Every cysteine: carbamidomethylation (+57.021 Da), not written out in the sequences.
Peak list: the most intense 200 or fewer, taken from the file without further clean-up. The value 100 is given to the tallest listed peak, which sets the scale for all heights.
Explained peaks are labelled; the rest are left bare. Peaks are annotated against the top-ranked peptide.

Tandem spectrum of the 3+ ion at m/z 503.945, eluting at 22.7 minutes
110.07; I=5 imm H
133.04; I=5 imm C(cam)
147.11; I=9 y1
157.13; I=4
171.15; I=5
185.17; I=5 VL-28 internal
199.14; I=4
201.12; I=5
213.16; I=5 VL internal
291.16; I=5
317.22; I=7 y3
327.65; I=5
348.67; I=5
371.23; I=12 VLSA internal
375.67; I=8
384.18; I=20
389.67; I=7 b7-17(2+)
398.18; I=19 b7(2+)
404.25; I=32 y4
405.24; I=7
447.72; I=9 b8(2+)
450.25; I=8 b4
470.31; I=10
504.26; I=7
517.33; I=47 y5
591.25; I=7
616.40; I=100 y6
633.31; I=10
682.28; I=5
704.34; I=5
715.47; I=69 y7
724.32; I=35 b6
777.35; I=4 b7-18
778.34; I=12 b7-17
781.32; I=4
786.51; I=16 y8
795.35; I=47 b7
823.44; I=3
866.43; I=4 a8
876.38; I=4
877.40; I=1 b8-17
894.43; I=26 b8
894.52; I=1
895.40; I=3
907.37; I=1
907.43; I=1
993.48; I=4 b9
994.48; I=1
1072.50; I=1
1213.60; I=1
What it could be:
1) LQHANCAVVLSAVK (99%)
Mods: only the fixed ones
Formula: C65H112N20O19S
Calculated mass: 1508.8133 Da
Matched intensity: 79%
Bond coverage: 8 of 13
Protein: Beta-adaptin-like protein (LOC101510729, A0A1S2YJY2)
Protein positions: 249-262
Precursor neutral mass: 1508.813 Da
Order taken from the database: L1-A4, N5-C6, A12-V13

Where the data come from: Sample organism: Cicer arietinum. Phosphoproteome study of chickpea seeds across three sequential developmental phases (nutrient synthesis, accumulation and utilization), spanning the photoheterotrophic developing seed to mature and germinating seeds. TiO2-enriched phosphopeptides from each phase were analysed in triplicate. Digestion was done with trypsin. Spectra were acquired on TripleTOF 6600.